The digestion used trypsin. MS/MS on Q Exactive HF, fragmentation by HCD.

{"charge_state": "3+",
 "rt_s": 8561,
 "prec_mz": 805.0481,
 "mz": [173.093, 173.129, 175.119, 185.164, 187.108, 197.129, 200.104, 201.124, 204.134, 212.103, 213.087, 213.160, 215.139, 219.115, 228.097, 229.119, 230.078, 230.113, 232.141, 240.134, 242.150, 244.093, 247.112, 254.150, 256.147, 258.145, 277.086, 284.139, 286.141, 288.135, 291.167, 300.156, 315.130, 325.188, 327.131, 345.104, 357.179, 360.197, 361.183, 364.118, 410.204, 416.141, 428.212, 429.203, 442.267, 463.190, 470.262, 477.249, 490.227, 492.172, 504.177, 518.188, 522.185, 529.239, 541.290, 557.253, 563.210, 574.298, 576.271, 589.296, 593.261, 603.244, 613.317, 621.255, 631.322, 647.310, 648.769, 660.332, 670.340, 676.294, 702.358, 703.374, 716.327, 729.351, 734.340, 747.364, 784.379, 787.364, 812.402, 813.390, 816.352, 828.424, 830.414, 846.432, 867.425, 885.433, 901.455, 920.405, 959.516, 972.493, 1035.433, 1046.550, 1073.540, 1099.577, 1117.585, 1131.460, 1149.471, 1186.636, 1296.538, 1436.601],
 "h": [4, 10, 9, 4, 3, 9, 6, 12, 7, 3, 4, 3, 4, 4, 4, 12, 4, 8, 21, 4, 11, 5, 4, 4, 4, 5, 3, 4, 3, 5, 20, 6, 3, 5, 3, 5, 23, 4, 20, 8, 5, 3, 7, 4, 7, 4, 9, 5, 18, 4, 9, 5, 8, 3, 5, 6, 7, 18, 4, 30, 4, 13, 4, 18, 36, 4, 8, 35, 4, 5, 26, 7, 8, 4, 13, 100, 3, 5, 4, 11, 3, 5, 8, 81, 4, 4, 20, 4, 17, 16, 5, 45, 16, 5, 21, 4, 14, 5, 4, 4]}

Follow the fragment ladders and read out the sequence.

The precursor ion at m/z 805.0481 carries charge 3+, so its neutral mass is 2412.122 Da.

From a start of water plus a proton (19.018), the y ions read from the C-terminal end:
y1 175.119: +156.101 = R
y2 232.141: +57.022 = G
y3 361.183: +129.042 = E
y4 490.227: +129.044 = E
y5 589.296: +99.069 = V
y6 660.332: +71.036 = A
y7 747.364: +87.032 = S
y8 846.432: +99.068 = V
y9 959.516: +113.084 = L/I
y10 1046.550: +87.034 = S
y11 1117.585: +71.035 = A
Last y ion to whole peptide (MH+): 1295.54 = a gap, left open

b-ion series, N-terminus onward, starting at 1.007 (a proton):
b? 522.185: +521.178 = a gap, left open
b? 621.255: +99.070 = V
b? 734.340: +113.085 = L/I
b? 920.405: +186.065 = a mass that would fit W, or A + D, or E + G
b? 1035.433: +115.028 = D
b? 1149.471: +114.038 = N
b? 1296.538: +147.067 = F

That gives <gap 521.178>VL<gap 186.065>DNFASLVSAVEEGR; these steps do not settle the rest. I and L are not distinguished.

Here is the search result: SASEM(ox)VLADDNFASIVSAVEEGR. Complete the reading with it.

- SASEM(ox): calculated 521.179, observed 521.178
- AD: calculated 186.064, observed 186.065
Whole peptide: calculated 2412.111 Da, measured 2412.122.

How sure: 0.99
Assigned peaks:
| m/z | ion |
|---|---|
| 173.129 | SI-CO internal |
| 175.119 | y1 |
| 185.164 | VL-CO internal |
| 187.108 | VS internal |
| 201.124 | SI internal |
| 213.160 | VL internal |
| 219.115 | M(ox)V-CO internal |
| 228.097 | b3-H2O |
| 229.119 | VE internal |
| 230.078 | DN internal |
| 232.141 | y2 |
| 240.134 | VSA-H2O internal |
| 247.112 | M(ox)V internal |
| 258.145 | VSA internal |
| 277.086 | EM(ox) internal |
| 300.156 | LAD internal |
| 345.104 | DDN internal |
| 360.197 | M(ox)VL internal |
| 361.183 | y3 |
| 364.118 | SEM(ox) internal |
| 416.141 | ADDN internal |
| 490.227 | y4 |
| 492.172 | DDNF internal |
| 504.177 | b5-H2O |
| 522.185 | b5 |
| 557.253 | b6-CH4SO |
| 589.296 | y5 |
| 593.261 | a6 |
| 603.244 | b6-H2O |
| 621.255 | b6 |
| 660.332 | y6 |
| 670.340 | b7-CH4SO |
| 716.327 | b7-H2O |
| 729.351 | y7-H2O |
| 734.340 | b7 |
| 747.364 | y7 |
| 787.364 | b8-H2O |
| 828.424 | y8-H2O |
| 846.432 | y8 |
| 920.405 | b9 |
| 959.516 | y9 |
| 1035.433 | b10 |
| 1046.550 | y10 |
| 1099.577 | y11-H2O |
| 1117.585 | y11 |
| 1131.460 | b11-H2O |
| 1149.471 | b11 |
| 1296.538 | b12 |
| 1436.601 | b14-H2O |